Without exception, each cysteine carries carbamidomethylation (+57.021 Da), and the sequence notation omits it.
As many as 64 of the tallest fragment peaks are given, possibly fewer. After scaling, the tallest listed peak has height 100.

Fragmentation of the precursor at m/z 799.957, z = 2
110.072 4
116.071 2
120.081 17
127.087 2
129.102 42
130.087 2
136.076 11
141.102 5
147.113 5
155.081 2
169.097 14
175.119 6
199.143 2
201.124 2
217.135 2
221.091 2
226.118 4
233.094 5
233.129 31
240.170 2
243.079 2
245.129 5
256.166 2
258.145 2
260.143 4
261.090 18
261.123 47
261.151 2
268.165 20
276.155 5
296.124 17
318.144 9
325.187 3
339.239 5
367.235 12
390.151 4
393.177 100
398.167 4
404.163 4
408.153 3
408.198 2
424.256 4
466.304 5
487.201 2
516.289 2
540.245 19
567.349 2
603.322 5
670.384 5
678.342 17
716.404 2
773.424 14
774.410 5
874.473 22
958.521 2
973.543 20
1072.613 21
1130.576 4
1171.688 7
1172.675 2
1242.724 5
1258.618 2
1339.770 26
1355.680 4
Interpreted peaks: y1 +R 175.119, y5 516.289, y6 +S 603.322, y7 +I 716.404, y8 +G 773.424, y9 +T 874.473, y10 +V 973.543, y11 +V 1072.613, y12 +V 1171.688, y13 +A 1242.724, y14 +P 1339.770, y14++ 670.384, b2 +MK 260.143, internal VTG 258.145, internal PAV 268.165, internal PAVV 367.235, internal PAVVV 466.304, internal PAVVVT 567.349
Top hit: MKPAVVVTGISGNLGR (prob. 99%)
Modifications: none
Molecular formula: C69H123N21O20S
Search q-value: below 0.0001
From protein: UDP-glucose 4-epimerase (MXAN_1947, Q1DAY8)
Species: Myxococcus xanthus
Order not fixed by the main ion series: M1-K2, G12-G15

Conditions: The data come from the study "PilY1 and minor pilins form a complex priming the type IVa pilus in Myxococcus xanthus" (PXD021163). Source organism: Myxococcus xanthus DK 1622. Sample conditions: strain: DK1622 derivative. Enzyme used for proteolysis: trypsin. MS/MS acquired on Q Exactive.